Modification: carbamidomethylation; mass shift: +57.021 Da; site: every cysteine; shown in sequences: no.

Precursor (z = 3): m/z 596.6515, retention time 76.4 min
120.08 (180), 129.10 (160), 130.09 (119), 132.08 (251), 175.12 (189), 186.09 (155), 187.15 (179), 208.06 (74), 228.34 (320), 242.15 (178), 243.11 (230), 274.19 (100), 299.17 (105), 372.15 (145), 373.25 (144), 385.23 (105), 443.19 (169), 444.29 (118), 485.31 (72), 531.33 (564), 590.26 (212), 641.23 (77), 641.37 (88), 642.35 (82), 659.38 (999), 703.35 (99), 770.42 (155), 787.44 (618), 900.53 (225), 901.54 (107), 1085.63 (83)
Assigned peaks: 659.38 -> y6+, 787.44 -> y7+, 531.33 -> y5+, 243.11 -> b2+, 900.53 -> y8+, 590.26 -> b5+, 175.12 -> y1+, 120.08 -> immonium F, 242.15 -> internal QL, 443.19 -> b4+, 770.42 -> y7-NH3+, 186.09 -> internal GQ, 372.15 -> b3+, 373.25 -> y3+, 444.29 -> y4+, 299.17 -> internal IGQ, 274.19 -> y2+, 703.35 -> b6+, 641.37 -> y6-H2O+, 642.35 -> y6-NH3+
Top candidate: NQEAFIGQLQQSAVVR
Confidence in the match: very strong
Monoisotopic mass: 1786.9326 Da | Share of listed intensity explained: 75% | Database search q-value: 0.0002 | Protein match: Peptidyl-prolyl cis-trans isomerase SurA (NCTC10529_00212, A0AAX2J157) | Location: 301-316 | Taxon: Kingella kingae | Measured neutral mass: 1786.933 Da

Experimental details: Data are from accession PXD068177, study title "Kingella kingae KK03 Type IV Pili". Organism(s): Kingella kingae PYKK081. Experimental condition: strain: KK03; genotype: wild type; material: purified type IV pili; medium: chocolate agar. Digested with trypsin. Measurements were performed with Orbitrap Exploris 480 as the instrument.